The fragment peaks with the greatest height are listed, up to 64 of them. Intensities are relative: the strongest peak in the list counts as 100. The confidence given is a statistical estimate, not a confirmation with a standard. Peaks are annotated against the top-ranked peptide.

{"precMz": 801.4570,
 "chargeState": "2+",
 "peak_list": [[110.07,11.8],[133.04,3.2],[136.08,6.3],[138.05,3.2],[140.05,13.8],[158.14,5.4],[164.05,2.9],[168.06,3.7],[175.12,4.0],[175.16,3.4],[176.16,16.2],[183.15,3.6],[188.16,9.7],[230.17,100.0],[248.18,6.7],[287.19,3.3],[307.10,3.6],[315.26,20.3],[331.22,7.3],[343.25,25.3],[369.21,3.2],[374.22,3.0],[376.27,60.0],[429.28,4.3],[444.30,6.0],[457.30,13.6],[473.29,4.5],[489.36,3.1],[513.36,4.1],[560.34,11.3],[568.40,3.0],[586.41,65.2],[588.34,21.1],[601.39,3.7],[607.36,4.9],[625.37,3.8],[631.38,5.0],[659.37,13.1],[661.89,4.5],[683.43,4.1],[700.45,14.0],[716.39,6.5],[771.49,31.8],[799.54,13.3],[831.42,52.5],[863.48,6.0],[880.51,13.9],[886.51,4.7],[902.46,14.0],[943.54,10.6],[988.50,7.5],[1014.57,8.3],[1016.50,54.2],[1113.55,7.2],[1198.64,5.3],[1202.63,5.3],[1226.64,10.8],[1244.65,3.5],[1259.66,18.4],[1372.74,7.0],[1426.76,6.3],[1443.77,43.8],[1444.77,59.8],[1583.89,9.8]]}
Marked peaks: 376.27 -> y1 +K(+229.16), 489.36 -> y2 +I, 586.41 -> y3 +P, 700.45 -> y4 +N, 771.49 -> y5 +A, 886.51 -> y6 +D, 943.54 -> y7 +G, 1014.57 -> y8 +A, 1202.63 -> y10 +GM, 1259.66 -> y11 +G, 343.25 -> b1 +(+229.16)-L, 457.30 -> b3 +GG, 588.34 -> b4 +M, 659.37 -> b5 +A, 716.39 -> b6 +G, 831.42 -> b7 +D, 902.46 -> b8 +A, 1016.50 -> b9 +N, 1113.55 -> b10 +P, 1226.64 -> b11 +I, 568.40 -> y3-H2O, 683.43 -> y4-NH3, 315.26 -> a1, 560.34 -> a4, 631.38 -> a5, 988.50 -> a9, 1198.64 -> a11, 230.17 -> intact tag
Top candidate: (+229.16)-LGGMAGDANPIK(+229.16)
P(correct): 99%
Competing matches: none found
Mods: a TMT 6/10/11-plex tag on the N-terminus and a TMT 6/10/11-plex tag on K12; Elemental formula: C64[13C]8H122N16[15N]2O20S; Monoisotopic mass: 1600.9013 Da; Precursor error: -1.1 ppm; Bonds covered: 11 of 11; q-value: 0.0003; Precursor neutral mass: 1600.899 Da; Residues whose order the peaks leave open: none

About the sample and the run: Sample from Nematostella vectensis. The sample: material: decellularized mesoglea (extracellular matrix). Enzyme: trypsin. Instrument for these spectra: Q Exactive.